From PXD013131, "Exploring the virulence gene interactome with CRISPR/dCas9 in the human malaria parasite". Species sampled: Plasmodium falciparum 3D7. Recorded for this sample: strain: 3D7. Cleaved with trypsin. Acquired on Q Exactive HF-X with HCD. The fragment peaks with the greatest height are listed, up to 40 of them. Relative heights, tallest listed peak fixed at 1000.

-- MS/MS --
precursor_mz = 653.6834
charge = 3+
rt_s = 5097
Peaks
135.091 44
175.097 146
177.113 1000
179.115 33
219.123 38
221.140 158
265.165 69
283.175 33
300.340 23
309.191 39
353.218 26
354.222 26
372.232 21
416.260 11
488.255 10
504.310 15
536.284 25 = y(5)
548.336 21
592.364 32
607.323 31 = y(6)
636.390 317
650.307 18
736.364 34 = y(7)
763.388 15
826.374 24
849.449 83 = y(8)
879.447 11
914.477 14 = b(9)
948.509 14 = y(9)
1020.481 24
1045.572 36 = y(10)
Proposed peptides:
#1 IQTAIMAANPVLEAFGNAK (confidence 0.90)
Formula: C87H143N23O26S
Theoretical neutral mass: 1958.0295 Da
Bonds covered: 6 of 18
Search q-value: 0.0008
Protein match: Myosin-A (MyoA, Q8IDR3)
Protein's organism: Plasmodium falciparum
Measured neutral mass: 1958.028 Da
Residues the ladder does not order: I1-N9, F15-K19